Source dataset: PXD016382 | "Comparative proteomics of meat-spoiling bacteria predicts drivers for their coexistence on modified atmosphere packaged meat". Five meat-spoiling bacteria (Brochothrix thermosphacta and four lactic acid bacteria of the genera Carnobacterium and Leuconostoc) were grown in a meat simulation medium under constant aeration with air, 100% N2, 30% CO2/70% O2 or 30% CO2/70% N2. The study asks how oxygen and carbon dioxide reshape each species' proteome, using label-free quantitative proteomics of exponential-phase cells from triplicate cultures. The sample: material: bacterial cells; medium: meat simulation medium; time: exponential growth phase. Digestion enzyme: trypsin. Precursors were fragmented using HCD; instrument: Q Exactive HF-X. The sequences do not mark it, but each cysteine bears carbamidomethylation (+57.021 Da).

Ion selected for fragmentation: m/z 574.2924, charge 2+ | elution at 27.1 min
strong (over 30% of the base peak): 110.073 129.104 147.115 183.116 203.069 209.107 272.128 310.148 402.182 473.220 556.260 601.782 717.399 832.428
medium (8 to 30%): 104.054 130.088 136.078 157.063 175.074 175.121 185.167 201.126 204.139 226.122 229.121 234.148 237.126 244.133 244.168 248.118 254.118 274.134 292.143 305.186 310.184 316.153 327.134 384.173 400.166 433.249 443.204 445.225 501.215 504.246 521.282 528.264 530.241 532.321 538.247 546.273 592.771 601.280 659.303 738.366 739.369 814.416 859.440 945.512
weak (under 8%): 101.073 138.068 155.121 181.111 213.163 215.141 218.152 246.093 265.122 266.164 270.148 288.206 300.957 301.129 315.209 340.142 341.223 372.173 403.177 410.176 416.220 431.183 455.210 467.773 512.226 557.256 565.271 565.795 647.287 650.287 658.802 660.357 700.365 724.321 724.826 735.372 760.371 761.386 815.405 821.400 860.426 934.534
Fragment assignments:
147.12 y1 +K
218.15 y2 +A
305.19 y3 +S
433.25 y4 +Q
532.32 y5 +V
717.40 y7 +GQ
832.43 y8 +N(+0.98)
945.51 y9 +I
203.07 b2 +SD
316.15 b3 +I
431.18 b4 +N(+0.98)
129.10 y1-H2O
130.09 y1-NH3
201.13 y2-NH3
416.22 y4-NH3
814.42 y8-H2O
815.41 y8-NH3
175.07 a2
101.07 imm. Q
Best candidate: SDIN(+0.98)GQVQSAK [very high, 99%]
PTMs: deamidation on N4 | Calculated mass: 1146.5517 Da | Matched intensity: 28% | Backbone bonds with an ion: 8 of 10